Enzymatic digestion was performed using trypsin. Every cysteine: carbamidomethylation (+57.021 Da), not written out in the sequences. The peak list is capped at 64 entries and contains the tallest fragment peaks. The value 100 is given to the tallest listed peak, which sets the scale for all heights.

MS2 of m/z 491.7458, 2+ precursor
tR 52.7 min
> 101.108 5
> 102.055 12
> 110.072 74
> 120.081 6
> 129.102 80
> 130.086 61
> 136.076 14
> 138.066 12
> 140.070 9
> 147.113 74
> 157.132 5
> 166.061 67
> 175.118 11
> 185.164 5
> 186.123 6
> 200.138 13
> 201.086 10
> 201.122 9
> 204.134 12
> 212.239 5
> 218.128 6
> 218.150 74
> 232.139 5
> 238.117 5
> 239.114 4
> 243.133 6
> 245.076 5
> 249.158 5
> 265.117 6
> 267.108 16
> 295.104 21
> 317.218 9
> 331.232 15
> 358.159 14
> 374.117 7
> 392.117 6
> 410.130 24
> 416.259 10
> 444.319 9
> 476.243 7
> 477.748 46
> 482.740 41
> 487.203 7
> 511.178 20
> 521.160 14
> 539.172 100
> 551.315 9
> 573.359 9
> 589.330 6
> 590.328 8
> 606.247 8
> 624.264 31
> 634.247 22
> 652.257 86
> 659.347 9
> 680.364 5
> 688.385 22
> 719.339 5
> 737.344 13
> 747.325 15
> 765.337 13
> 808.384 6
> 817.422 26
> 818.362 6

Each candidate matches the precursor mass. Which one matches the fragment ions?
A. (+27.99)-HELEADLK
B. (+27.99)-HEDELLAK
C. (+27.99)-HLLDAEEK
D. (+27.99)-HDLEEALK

B
A count of matched b and y ions gives 5 for A, 13 for B, 4 for C and 6 for D.

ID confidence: strong
Explained peaks: 101.108 [imm K]; 102.055 [imm E]; 110.072 [imm H]; 129.102 [y1-H2O]; 130.086 [y1-NH3]; 138.066 [a1]; 147.113 [y1]; 166.061 [b1]; 200.138 [y2-H2O]; 201.122 [y2-NH3]; 218.150 [y2]; 243.133 [int. EL]; 245.076 [int. ED]; 267.108 [a2]; 295.104 [b2]; 331.232 [y3]; 358.159 [int. DEL]; 374.117 [int. EDE]; 392.117 [b3-H2O]; 410.130 [b3]; 444.319 [y4]; 482.740 [p-H2O++]; 487.203 [int. EDEL]; 511.178 [a4]; 521.160 [b4-H2O]; 539.172 [b4]; 573.359 [y5]; 624.264 [a5]; 634.247 [b5-H2O]; 652.257 [b5]; 688.385 [y6]; 737.344 [a6]; 747.325 [b6-H2O]; 765.337 [b6]; 817.422 [y7]; 818.362 [b7-H2O]